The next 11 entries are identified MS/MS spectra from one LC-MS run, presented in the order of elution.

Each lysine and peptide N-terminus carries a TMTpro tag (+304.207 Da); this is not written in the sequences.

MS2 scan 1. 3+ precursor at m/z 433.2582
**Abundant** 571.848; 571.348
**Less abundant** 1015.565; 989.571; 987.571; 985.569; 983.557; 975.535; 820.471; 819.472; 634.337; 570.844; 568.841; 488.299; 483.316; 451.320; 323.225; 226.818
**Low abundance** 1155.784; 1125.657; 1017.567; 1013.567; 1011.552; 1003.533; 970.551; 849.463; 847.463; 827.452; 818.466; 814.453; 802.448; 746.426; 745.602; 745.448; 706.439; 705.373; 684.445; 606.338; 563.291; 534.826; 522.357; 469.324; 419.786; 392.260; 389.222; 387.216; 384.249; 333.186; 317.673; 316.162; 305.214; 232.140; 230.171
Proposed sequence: EEAAAAK
ID confidence: probable, 90%
Matched peaks:
mz,ion
451.320,y1
522.357,y2
634.337,b3
705.373,b4
606.338,a3
305.214,cleaved tag

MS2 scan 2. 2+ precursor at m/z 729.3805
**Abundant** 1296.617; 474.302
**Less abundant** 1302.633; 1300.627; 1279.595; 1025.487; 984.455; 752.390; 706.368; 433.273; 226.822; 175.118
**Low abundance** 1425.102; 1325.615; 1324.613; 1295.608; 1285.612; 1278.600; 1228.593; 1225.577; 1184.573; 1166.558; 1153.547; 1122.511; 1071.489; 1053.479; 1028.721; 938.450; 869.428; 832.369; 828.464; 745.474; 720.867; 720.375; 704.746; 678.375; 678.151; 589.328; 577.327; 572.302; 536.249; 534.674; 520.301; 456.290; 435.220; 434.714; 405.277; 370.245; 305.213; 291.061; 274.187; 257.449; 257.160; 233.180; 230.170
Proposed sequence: QSGEYDSIVR
ID confidence: secure, 99%
Matched peaks:
mz,ion
175.118,y1
274.187,y2
474.302,y4
589.328,y5
752.390,y6
938.450,y8
1025.487,y9
433.273,b1
520.301,b2
577.327,b3
706.368,b4
869.428,b5
984.455,b6
1071.489,b7
1184.573,b8
257.160,y2-NH3
370.245,y3-NH3
456.290,y4-H2O
572.302,y5-NH3
1053.479,b7-H2O
1166.558,b8-H2O
405.277,a1
678.375,a4
720.375,parent-H2O^2
720.867,parent-NH3^2
305.213,cleaved tag

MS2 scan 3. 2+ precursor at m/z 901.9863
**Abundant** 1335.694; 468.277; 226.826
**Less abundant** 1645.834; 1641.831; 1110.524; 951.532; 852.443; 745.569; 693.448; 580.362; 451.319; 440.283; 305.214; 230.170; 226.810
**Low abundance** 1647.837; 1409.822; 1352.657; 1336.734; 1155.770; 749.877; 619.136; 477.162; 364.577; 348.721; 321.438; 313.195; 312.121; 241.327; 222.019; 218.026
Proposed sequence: YPATDEEIEK
ID confidence: secure, 99%
Matched peaks:
mz,ion
451.319,y1
580.362,y2
693.448,y3
951.532,y5
1335.694,y9
468.277,b1
852.443,b5
1110.524,b7
1352.657,b9
440.283,a1
305.214,cleaved tag

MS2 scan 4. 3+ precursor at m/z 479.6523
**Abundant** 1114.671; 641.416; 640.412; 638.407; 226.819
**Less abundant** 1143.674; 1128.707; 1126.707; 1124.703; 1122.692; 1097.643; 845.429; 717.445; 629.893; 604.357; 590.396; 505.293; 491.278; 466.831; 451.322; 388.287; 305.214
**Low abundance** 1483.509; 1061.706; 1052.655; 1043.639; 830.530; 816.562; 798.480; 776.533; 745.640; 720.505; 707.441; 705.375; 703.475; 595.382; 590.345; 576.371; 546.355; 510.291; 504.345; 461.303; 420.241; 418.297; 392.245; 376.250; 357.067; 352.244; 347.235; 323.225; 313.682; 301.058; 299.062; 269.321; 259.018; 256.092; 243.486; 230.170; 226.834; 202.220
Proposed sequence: AEVLLKR
ID confidence: probable, 95%
Matched peaks:
mz,ion
720.505,y3
466.831,y5^2
1061.706,y6
376.250,b1
505.293,b2
604.357,b3
717.445,b4
830.530,b5
590.396,y2-NH3
703.475,y3-NH3
352.244,y3-NH3^2
816.562,y4-NH3
576.371,a3
305.214,cleaved tag

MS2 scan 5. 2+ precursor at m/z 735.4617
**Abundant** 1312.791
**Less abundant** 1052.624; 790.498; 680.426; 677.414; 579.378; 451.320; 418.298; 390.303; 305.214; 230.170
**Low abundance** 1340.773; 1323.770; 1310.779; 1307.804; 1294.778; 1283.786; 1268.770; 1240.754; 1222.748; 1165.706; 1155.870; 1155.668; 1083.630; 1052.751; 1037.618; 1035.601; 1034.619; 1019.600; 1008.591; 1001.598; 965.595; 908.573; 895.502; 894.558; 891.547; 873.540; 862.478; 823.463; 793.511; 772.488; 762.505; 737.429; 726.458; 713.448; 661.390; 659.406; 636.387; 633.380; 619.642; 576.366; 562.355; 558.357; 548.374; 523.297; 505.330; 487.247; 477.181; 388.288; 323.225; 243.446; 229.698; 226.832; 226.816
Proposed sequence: ISATLTQK
ID confidence: secure, 99%
Matched peaks:
mz,ion
451.320,y1
579.378,y2
680.426,y3
793.511,y4
894.558,y5
965.595,y6
1052.624,y7
418.298,b1
505.330,b2
576.366,b3
677.414,b4
790.498,b5
891.547,b6
1019.600,b7
562.355,y2-NH3
1034.619,y7-H2O
1035.601,y7-NH3
558.357,b3-H2O
659.406,b4-H2O
772.488,b5-H2O
873.540,b6-H2O
1001.598,b7-H2O
390.303,a1
548.374,a3
762.505,a5
726.458,parent-H2O^2
305.214,cleaved tag

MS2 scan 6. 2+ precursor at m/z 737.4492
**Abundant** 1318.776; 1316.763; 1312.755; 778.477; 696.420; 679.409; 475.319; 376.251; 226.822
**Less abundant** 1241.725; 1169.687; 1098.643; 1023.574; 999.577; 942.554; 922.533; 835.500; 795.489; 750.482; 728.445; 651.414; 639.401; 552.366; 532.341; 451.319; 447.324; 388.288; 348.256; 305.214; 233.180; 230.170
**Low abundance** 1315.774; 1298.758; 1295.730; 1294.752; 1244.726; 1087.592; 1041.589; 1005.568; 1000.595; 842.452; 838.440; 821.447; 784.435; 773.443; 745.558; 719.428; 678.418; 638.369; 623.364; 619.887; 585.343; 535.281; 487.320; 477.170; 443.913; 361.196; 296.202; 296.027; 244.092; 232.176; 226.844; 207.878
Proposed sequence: AVGFVGSTK
ID confidence: secure, 99%
Matched peaks:
mz,ion
451.319,y1
552.366,y2
639.401,y3
696.420,y4
795.489,y5
942.554,y6
999.577,y7
1098.643,y8
376.251,b1
475.319,b2
532.341,b3
679.409,b4
778.477,b5
835.500,b6
922.533,b7
1023.574,b8
1005.568,b8-H2O
348.256,a1
447.324,a2
651.414,a4
750.482,a5
728.445,parent-H2O^2
305.214,cleaved tag

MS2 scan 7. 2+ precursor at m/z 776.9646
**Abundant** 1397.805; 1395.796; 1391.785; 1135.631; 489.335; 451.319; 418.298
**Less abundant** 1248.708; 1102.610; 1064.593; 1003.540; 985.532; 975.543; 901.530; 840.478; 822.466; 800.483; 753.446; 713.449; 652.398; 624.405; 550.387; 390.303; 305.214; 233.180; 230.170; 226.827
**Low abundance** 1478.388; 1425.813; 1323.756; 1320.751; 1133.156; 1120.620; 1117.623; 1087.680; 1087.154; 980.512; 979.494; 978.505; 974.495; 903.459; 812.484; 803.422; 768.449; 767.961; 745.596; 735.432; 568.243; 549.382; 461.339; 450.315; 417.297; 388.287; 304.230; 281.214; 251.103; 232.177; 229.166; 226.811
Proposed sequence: IAYTSYVK
ID confidence: secure, 99%
Matched peaks:
mz,ion
451.319,y1
550.387,y2
713.449,y3
800.483,y4
901.530,y5
1064.593,y6
1135.631,y7
418.298,b1
489.335,b2
652.398,b3
753.446,b4
840.478,b5
1003.540,b6
1102.610,b7
1117.623,y7-H2O
735.432,b4-H2O
822.466,b5-H2O
985.532,b6-H2O
390.303,a1
461.339,a2
624.405,a3
812.484,a5
975.543,a6
767.961,parent-H2O^2
768.449,parent-NH3^2
251.103,internal-SY
305.214,cleaved tag

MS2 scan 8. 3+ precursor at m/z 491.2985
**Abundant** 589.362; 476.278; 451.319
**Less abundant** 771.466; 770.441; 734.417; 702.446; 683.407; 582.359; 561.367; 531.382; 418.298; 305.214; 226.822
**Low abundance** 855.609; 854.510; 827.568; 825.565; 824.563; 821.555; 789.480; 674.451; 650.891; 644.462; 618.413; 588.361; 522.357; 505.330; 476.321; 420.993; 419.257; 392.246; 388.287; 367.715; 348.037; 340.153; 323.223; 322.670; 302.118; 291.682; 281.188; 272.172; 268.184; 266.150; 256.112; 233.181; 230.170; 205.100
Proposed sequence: GGGILSTMK
ID confidence: secure, 99%
Matched peaks:
mz,ion
451.319,y1
582.359,y2
291.682,y2^2
683.407,y3
770.441,y4
419.257,b2
476.278,b3
589.362,b4
702.446,b5
789.480,b6
771.466,b6-H2O
561.367,a4
674.451,a5
305.214,cleaved tag

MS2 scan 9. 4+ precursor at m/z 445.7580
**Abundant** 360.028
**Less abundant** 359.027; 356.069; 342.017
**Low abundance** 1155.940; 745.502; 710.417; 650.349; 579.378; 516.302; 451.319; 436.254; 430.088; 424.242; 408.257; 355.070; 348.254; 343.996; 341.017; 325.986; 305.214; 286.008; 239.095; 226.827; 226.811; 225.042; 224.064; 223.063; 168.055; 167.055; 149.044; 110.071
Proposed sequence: MVDVALHMQK
ID confidence: probable, 90%
Matched peaks:
mz,ion
451.319,y1
579.378,y2
710.417,y3
424.242,y4^2
516.302,y6^2
436.254,b1
650.349,b3
408.257,a1
110.071,immonium H
305.214,cleaved tag

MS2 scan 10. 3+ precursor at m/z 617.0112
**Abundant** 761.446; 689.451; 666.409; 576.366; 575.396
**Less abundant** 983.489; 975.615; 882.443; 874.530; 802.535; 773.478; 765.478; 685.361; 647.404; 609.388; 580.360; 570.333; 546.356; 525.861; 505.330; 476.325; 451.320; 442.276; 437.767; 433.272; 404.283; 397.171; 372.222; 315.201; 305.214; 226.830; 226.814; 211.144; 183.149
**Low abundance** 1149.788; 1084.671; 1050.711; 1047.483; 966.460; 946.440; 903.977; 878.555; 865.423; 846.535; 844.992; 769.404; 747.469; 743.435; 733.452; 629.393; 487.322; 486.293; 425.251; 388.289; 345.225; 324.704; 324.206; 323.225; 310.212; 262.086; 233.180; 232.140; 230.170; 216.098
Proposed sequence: VTALLTNM[Oxidation]DQPLGR
ID confidence: secure, 99%
Matched peaks:
mz,ion
232.140,y2
345.225,y3
442.276,y4
570.333,y5
685.361,y6
946.440,y8
1047.483,y9
404.283,b1
505.330,b2
576.366,b3
689.451,b4
802.535,b5
425.251,y4-NH3
882.443,y8-CH4SO
983.489,y9-CH4SO
487.322,b2-H2O
305.214,cleaved tag
Probably mixed in: QITNIPIVGGTK (3+, m/z 617.05): y1 451.320, b2 546.356, y3 609.388, b3 647.404, y4 666.409, b4 761.446, y5 765.478, b5 874.530, y6 878.555, y7 975.615, b7 1084.671

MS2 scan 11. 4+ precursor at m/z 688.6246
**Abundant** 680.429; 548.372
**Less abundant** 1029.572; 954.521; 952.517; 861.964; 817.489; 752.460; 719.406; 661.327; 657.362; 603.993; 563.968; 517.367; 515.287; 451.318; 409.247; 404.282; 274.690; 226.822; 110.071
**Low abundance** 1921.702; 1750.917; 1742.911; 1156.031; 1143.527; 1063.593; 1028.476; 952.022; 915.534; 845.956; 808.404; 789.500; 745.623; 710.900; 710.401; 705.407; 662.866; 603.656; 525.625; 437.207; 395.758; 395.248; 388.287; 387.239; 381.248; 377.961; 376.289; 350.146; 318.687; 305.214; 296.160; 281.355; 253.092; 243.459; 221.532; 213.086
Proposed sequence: VLYHPDPPTIHDFYGFPK
ID confidence: secure, 99%
Matched peaks:
mz,ion
451.318,y1
548.372,y2
274.690,y2^2
752.460,y4
915.534,y5
861.964,y12^2
404.282,b1
517.367,b2
680.429,b3
817.489,b4
409.247,b4^2
1029.572,b6
515.287,b6^2
662.866,b9^2
719.406,b10^2
525.625,b11^3
563.968,b12^3
710.401,b10-H2O^2
376.289,a1
213.086,internal-PD
253.092,internal-HD
296.160,internal-PPT
350.146,internal-HPD
661.327,internal-PPTIHD
110.071,immonium H
305.214,cleaved tag
710.900,b10-H2O^2 iso1

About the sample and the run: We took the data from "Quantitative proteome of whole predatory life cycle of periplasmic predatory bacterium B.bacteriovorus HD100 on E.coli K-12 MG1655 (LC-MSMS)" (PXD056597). Source species: Bdellovibrio bacteriovorus HD100. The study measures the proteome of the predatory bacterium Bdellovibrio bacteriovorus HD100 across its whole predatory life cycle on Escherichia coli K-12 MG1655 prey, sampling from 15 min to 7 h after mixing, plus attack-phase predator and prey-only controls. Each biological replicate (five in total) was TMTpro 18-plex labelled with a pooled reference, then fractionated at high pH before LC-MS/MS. The sample was digested using trypsin. Data acquired on Orbitrap Fusion Lumos.